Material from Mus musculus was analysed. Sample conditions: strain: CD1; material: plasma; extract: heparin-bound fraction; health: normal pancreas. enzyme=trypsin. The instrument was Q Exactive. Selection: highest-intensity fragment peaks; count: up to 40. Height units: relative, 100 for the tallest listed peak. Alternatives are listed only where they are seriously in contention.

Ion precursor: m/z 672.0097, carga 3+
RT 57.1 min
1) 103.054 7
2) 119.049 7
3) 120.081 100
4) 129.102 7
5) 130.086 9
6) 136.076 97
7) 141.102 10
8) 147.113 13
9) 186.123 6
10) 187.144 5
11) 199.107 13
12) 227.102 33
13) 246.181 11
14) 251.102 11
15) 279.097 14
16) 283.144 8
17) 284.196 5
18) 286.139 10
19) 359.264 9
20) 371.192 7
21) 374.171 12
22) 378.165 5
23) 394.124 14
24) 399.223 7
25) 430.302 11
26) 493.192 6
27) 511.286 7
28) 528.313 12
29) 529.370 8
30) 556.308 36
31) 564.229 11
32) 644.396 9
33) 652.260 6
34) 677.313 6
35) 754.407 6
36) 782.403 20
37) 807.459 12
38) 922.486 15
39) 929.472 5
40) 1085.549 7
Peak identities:
147.113: y1 +K
246.181: y2 +V
359.264: y3 +L
430.302: y4 +A
529.370: y5 +V
644.396: y6 +D
807.459: y7 +Y
922.486: y8 +D
1085.549: y9 +Y
186.123: b1 +(cam)-K
556.308: b5
782.403: b7 +PE
929.472: b8 +F
129.102: y1-H2O
130.086: y1-NH3
120.081: b2-H2O++
528.313: a5
754.407: a7
199.107: int(PE-CO)
227.102: int(PE)
251.102: int(YD-CO)
279.097: int(YD)
284.196: int(VAL)
286.139: int(DVA)
371.192: int(AEGI)
374.171: int(PEF)
378.165: int(YDV)
394.124: int(DYD)
399.223: int(DVAL)
493.192: int(DYDV)
652.260: int(PEFYD)
136.076: Y immonium
Proposed peptide: (cam)-KAEGIPEFYDYDVALVK, probability 0.80; K(cam)AEGIPEFYDYDVALVK, probability 0.05
Positional isomers that this scan does not fully resolve.